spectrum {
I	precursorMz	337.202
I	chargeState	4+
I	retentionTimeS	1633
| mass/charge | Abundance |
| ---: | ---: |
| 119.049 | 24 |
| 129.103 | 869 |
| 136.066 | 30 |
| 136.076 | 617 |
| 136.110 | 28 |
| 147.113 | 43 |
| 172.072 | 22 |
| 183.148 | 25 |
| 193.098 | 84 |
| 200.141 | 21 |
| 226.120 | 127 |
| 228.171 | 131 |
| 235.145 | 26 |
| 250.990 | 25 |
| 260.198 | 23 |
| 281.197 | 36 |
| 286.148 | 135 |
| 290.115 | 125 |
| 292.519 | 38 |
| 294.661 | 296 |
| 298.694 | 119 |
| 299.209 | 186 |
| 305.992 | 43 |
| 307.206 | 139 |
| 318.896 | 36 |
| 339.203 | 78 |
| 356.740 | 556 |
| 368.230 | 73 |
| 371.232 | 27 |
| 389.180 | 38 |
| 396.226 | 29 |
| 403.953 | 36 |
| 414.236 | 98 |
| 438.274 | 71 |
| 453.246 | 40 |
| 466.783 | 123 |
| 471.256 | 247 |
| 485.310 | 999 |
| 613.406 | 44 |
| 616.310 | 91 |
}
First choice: KAVDGYVKPQIK
Est. probability: 0.99
Mods: none
Formula: C62H104N16O17
Bond coverage: 9 of 11
Measured neutral mass: 1344.779 Da
Order not fixed by the main ion series: K1-A2, P9-Q10
Assigned peaks: 147.113 (y1 +K) | 260.198 (y2 +I) | 485.310 (y4 +PQ) | 613.406 (y5 +K) | 307.206 (y5²⁺) | 356.740 (y6²⁺ +V) | 438.274 (y7²⁺ +Y) | 292.519 (y7³⁺) | 466.783 (y8²⁺ +G) | 200.141 (b2 +KA) | 299.209 (b3 +V) | 414.236 (b4 +D) | 471.256 (b5 +G) | 129.103 (y1-H2O) | 371.232 (y3-NH3) | 298.694 (y5-NH3²⁺) | 281.197 (b3-H2O) | 396.226 (b4-H2O) | 453.246 (b5-H2O) | 616.310 (b6-H2O) | 226.120 (int(PQ)) | 228.171 (int(VK)) | 339.203 (int(PQI)) | 136.076 (immonium Y)

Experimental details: Source species: Homo sapiens. Spectra were acquired by HCD fragmentation.